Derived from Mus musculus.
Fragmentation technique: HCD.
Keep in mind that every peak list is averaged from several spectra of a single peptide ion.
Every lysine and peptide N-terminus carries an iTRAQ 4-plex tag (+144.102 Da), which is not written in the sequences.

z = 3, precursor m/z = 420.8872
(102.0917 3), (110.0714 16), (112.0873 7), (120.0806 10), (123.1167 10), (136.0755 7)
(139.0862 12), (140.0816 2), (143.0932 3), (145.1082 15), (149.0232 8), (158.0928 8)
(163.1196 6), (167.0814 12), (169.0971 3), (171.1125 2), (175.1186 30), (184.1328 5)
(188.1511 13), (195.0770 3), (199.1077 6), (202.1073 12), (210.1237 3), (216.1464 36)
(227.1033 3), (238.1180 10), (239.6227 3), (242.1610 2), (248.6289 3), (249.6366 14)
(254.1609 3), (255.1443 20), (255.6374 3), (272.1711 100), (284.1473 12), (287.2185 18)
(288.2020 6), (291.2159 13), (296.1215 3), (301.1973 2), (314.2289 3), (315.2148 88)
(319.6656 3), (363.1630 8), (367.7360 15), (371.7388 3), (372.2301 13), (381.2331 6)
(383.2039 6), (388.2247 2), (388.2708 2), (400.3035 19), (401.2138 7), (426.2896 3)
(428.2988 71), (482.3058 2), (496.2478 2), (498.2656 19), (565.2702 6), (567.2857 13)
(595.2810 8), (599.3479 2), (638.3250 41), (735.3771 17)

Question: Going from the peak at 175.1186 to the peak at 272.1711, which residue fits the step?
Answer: Here the gap is 97.0525, a match for proline (P) with its residue mass of 97.0528.

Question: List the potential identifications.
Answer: AVLPAS(+79.97)PEPR (0.99)

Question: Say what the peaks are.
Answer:
112.0873 immonium R-NH3
145.1082 intact tag
158.0928 y1-NH3
169.0971 internal PA
175.1186 y1
188.1511 a1
199.1077 internal PE-CO
216.1464 b1
227.1033 internal PE
249.6366 y4++
254.1609 y2-H2O
255.1443 y2-NH3
272.1711 y2
284.1473 y5-H3PO4++
287.2185 a2
315.2148 b2
319.6656 y6-H3PO4++
383.2039 y3-H2O
388.2247 precursor-H3PO4+++
400.3035 a3
401.2138 y3
428.2988 b3
498.2656 y4
567.2857 y5-H3PO4
638.3250 y6-H3PO4
735.3771 y7-H3PO4

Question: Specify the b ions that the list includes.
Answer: b1, b2 and b3.

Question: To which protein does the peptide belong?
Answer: Chromosome alignment-maintaining phosphoprotein 1 (Champ1, Q8K327), residues 527 to 536.

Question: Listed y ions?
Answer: y1, y2, y3 and y4.